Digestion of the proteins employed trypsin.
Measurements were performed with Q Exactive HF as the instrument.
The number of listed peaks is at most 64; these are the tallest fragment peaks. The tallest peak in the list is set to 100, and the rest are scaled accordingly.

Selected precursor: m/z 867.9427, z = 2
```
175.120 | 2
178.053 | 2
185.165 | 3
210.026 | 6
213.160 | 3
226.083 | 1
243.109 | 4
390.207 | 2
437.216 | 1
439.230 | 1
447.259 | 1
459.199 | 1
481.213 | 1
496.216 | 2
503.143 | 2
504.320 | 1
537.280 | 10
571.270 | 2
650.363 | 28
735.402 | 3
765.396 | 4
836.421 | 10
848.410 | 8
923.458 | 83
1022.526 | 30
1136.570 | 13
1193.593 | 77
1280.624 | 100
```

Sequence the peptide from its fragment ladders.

The precursor's neutral mass is 1733.871 Da, given m/z 867.9427 and charge 2+.

Stepping through the y ions from the C-terminus, beginning from water plus a proton (19.018):
y1 175.120: +156.102 = R
y3 390.207: +215.087 = a gap that fits N + T, or Q + S (order open)
y4 537.280: +147.073 = F
y5 650.363: +113.083 = L/I
y6 765.396: +115.033 = D
y7 836.421: +71.025 = A
y8 923.458: +87.037 = S
y9 1022.526: +99.068 = V
y10 1136.570: +114.044 = N
y11 1193.593: +57.023 = G
y12 1280.624: +87.031 = S
What remains between the final y ion and the whole peptide (MH+)? 454.25 = an unresolved gap

What the steps support is {454.25}SGNVSADLF{215.087}R; they leave the rest open. Any L could be I.

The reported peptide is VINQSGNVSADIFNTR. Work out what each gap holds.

- VINQ: calculated 454.254, observed 454.25
- NT: calculated 215.091, observed 215.087
Peptide mass: 1733.870 Da (calculated).

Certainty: 0.99
Annotated peaks: 1280.624 -> y12, 923.458 -> y8, 1193.593 -> y11, 1022.526 -> y9, 650.363 -> y5, 1136.570 -> y10, 537.280 -> y4, 836.421 -> y7, 765.396 -> y6, 243.109 -> int(NQ), 185.165 -> a2, 213.160 -> b2, 175.120 -> y1, 390.207 -> y3